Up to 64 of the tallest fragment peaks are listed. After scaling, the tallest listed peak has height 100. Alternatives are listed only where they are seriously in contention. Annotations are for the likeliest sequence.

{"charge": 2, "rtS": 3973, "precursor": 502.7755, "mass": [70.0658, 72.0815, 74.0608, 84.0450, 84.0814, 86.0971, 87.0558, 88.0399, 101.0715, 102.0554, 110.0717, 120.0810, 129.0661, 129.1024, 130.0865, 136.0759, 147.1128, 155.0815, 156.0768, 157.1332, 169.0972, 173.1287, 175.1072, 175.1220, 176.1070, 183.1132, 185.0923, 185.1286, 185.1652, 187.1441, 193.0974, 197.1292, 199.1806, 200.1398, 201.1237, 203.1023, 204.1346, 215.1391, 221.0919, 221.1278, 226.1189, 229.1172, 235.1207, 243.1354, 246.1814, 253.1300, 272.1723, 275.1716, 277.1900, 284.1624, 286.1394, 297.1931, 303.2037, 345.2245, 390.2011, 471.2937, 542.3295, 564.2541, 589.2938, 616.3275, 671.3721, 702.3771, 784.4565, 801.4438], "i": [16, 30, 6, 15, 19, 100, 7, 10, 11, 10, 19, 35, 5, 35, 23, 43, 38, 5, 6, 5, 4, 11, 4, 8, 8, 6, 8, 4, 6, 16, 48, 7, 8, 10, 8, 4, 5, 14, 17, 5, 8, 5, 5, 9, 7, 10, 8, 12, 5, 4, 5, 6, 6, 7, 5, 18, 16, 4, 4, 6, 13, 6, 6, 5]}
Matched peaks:
- 70.0658: imm(P)
- 72.0815: imm(V)
- 84.0450: imm(E-H2O)
- 84.0814: imm(K-NH3)
- 86.0971: imm(L/I)
- 101.0715: int. AG-CO
- 102.0554: imm(E)
- 129.0661: int. AG
- 129.1024: y1-H2O
- 130.0865: y1-NH3
- 136.0759: imm(Y)
- 147.1128: y1
- 169.0972: int. AP
- 193.0974: a2
- 215.1391: int. LE-CO
- 221.0919: b2
- 226.1189: int. PAG
- 243.1354: int. LE
- 246.1814: y2
- 303.2037: y3
- 471.2937: y5
- 542.3295: y6
- 671.3721: y7
- 784.4565: y8
Top hit: GYLEAPAGVK
Confidence in the match: 99%
Mass error: +2.6 ppm
Explained intensity: 62%
Bonds covered: 7 of 9
Peptide ends: one end was not made by the enzyme
Residues the ladder does not order: G1-Y2, P6-A7

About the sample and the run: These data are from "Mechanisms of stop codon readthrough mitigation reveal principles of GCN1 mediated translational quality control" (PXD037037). Species listed for the study: Caenorhabditis elegans and Homo sapiens. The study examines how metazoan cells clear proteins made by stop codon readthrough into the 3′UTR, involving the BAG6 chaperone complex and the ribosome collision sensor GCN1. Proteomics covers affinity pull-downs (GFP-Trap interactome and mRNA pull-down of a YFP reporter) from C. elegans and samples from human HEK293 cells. The protease used was trypsin. Mass spectrometer: Q Exactive HF. Fragmentation method: HCD.